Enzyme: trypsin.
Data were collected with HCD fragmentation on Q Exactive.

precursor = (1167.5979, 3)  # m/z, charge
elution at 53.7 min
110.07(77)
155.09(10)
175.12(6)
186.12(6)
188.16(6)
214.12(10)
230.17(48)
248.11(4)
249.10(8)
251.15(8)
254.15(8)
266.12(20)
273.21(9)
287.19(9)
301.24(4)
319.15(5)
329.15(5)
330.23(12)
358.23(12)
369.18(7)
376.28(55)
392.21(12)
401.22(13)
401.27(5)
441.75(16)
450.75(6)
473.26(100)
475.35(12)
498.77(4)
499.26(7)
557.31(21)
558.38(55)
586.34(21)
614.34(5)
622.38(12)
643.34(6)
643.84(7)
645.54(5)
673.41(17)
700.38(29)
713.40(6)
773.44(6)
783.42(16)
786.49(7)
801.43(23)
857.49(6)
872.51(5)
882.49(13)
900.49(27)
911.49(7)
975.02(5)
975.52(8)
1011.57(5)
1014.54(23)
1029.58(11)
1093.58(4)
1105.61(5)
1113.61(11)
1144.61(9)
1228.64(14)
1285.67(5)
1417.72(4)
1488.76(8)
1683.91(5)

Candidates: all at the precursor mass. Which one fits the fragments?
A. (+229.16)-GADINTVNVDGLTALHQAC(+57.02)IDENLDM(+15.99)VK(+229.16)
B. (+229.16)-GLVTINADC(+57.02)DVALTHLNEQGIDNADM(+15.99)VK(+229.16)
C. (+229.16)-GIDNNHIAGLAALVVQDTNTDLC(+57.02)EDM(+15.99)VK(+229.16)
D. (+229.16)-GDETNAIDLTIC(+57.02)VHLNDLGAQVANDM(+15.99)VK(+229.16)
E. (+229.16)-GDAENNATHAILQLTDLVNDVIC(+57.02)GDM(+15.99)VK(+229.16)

Chosen: A ((+229.16)-GADINTVNVDGLTALHQAC(+57.02)IDENLDM(+15.99)VK(+229.16)). Totals of matched b and y ions: 17 for A, 4 for B, 4 for C, 5 for D and 5 for E.

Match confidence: 99%
Ion assignments:
110.07	immonium H
186.12	internal VN-CO
214.12	internal VN
230.17	cleaved tag
251.15	internal LH
266.12	internal HQ
287.19	b1+
329.15	internal NVD
330.23	a2+
358.23	b2+
376.28	y1+
473.26	b3+
475.35	y2+
558.38	y3-CH4SO+
586.34	b4+
622.38	y3+
673.41	y4-CH4SO+
700.38	b5+
773.44	a6+
783.42	b6-H2O+
786.49	y5-CH4SO+
801.43	b6+
872.51	a7+
882.49	b7-H2O+
900.49	b7+
975.02	b17++
975.52	b17++ isotope
1014.54	b8+
1029.58	y7-CH4SO+
1093.58	y7+
1113.61	b9+
1144.61	y8-CH4SO+
1228.64	b10+
1285.67	b11+
1417.72	y10-CH4SO+
1488.76	y11-CH4SO+
1683.91	b15+